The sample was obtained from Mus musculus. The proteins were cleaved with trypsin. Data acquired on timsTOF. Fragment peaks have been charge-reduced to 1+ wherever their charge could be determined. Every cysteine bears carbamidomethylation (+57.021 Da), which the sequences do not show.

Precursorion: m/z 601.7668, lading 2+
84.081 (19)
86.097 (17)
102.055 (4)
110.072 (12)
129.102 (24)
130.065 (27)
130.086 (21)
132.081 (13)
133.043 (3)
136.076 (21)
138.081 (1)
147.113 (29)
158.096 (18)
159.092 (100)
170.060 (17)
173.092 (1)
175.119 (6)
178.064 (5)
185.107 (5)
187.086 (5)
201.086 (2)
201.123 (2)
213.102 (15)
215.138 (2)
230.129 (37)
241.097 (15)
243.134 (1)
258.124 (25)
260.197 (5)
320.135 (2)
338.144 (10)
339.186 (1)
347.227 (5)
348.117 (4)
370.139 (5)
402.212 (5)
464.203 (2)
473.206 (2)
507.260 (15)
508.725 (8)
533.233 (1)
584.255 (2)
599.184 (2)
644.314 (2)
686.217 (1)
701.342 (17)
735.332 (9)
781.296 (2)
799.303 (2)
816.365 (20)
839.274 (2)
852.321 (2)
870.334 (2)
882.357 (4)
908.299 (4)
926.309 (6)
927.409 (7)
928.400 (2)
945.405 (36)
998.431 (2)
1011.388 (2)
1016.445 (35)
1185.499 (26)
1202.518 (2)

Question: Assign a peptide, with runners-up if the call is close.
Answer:
1. WAEDGHCSIK | confident

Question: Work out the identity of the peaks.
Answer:
| m/z | ion |
|---|---|
| 147.11 | y1 +K |
| 260.20 | y2 +I |
| 347.23 | y3 +S |
| 507.26 | y4 +C |
| 644.31 | y5 +H |
| 701.34 | y6 +G |
| 816.37 | y7 +D |
| 945.41 | y8 +E |
| 473.21 | y8^2+ |
| 1016.45 | y9 +A |
| 508.73 | y9^2+ |
| 258.12 | b2 +WA |
| 129.10 | y1-H2O |
| 130.09 | y1-NH3 |
| 927.41 | y8-H2O |
| 464.20 | y8-H2O^2+ |
| 998.43 | y9-H2O |
| 230.13 | a2 |
| 1202.52 | precursor |
| 173.09 | int(AE-CO) |
| 201.09 | int(AE) |
| 201.12 | int(SI) |
| 84.08 | Imm-K-NH3 |
| 86.10 | Imm-L/I |
| 102.06 | Imm-E |
| 110.07 | Imm-H |
| 133.04 | Imm-C(cam) |
| 159.09 | Imm-W |

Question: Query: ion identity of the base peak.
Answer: The annotation at m/z 159.092 is Imm-W, which stands for the immonium ion of tryptophan.

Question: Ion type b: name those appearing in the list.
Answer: b2.

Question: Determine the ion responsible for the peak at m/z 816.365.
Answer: m/z 816.365 is identified as y7, representing the last 7 residues (DGHCSIK), charge 1+.